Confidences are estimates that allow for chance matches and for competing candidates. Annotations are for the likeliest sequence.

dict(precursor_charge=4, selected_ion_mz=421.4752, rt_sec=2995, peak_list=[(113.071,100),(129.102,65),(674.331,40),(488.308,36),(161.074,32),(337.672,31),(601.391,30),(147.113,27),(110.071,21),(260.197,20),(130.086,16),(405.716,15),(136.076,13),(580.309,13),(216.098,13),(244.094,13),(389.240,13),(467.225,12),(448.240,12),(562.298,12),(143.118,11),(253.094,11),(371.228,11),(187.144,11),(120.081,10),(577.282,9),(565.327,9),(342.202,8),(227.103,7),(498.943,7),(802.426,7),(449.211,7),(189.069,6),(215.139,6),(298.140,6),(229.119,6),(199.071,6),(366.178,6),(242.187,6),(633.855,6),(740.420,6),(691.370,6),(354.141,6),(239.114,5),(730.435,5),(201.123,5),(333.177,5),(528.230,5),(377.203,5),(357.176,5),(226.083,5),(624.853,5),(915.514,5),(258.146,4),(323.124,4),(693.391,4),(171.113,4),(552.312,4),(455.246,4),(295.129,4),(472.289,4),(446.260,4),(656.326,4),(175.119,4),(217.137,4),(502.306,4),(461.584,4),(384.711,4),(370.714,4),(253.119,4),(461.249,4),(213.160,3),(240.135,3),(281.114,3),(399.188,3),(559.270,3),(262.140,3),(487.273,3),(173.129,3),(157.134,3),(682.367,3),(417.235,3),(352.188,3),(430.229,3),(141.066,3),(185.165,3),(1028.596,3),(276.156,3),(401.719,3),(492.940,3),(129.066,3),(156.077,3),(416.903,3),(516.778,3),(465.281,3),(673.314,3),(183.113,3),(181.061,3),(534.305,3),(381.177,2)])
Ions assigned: 147.113 (y1 +K); 276.156 (y2 +E); 377.203 (y3 +T); 448.240 (y4 +A); 577.282 (y5 +E); 674.331 (y6 +P); 337.672 (y6^2); 802.426 (y7 +K); 401.719 (y7^2); 915.514 (y8 +L); 1028.596 (y9 +L); 565.327 (y10^2 +T); 633.855 (y11^2 +H); 691.370 (y12^2 +D); 461.249 (y12^3); 498.943 (y13^3 +I); 189.069 (b2 +GM); 129.102 (y1-H2O); 130.086 (y1-NH3); 258.146 (y2-H2O); 430.229 (y4-H2O); 559.270 (y5-H2O); 656.326 (y6-H2O); 624.853 (y11-H2O^2); 682.367 (y12-H2O^2); 161.074 (a2); 298.140 (PEA internal); 354.141 (DHT internal); 366.178 (IDH internal); 399.188 (PEAT internal); 465.281 (HTLL internal); 467.225 (IDHT internal); 528.230 (PEATE internal); 110.071 (imm(H)); 461.584 (y12^3 isotope)
Candidate peptides:
1) GMIDHTLLKPEATEK (99%)
Elemental formula: C73H123N19O24S; Matched intensity: 42%; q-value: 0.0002

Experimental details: Enzyme used for proteolysis: trypsin. Instrument: Orbitrap Exploris 480, HCD.